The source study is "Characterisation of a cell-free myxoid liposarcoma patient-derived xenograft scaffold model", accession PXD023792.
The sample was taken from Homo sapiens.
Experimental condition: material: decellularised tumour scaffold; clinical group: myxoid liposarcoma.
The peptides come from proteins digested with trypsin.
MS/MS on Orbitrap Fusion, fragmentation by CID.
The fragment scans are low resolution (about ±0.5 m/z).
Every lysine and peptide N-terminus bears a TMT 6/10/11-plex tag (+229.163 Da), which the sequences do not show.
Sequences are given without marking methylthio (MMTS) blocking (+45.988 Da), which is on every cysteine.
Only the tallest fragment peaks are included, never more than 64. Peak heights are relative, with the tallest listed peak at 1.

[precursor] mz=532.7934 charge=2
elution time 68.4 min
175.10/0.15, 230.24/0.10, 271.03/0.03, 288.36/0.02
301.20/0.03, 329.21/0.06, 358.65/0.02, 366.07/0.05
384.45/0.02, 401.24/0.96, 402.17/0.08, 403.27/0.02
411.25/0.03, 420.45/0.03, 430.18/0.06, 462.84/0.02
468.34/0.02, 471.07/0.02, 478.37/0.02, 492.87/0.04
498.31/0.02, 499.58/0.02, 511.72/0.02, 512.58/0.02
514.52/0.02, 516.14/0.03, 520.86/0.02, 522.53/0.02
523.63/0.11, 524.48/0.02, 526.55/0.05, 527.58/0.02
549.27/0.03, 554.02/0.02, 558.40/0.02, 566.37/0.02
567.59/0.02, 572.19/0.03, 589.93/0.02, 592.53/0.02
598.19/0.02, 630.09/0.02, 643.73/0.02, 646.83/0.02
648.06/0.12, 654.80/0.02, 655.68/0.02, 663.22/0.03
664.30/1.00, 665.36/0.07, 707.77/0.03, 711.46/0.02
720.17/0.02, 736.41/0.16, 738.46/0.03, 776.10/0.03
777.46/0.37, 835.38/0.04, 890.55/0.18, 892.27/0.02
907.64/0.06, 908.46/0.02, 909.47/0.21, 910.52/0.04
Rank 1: VCADLIR
Certainty: secure, 99%
Mass error: +0.1 ppm
Share of listed intensity explained: 67%
Backbone bonds with an ion: 6 of 6
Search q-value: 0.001
Peak annotations: 175.10 [y1]; 301.20 [a1]; 329.21 [b1]; 401.24 [y3]; 402.17 [y3 13C]; 478.37 [b2]; 498.31 [y4-H2O]; 523.63 [p-H2O^2]; 549.27 [b3]; 664.30 [b4]; 665.36 [b4 13C]; 736.41 [y6]; 777.46 [b5]; 890.55 [b6]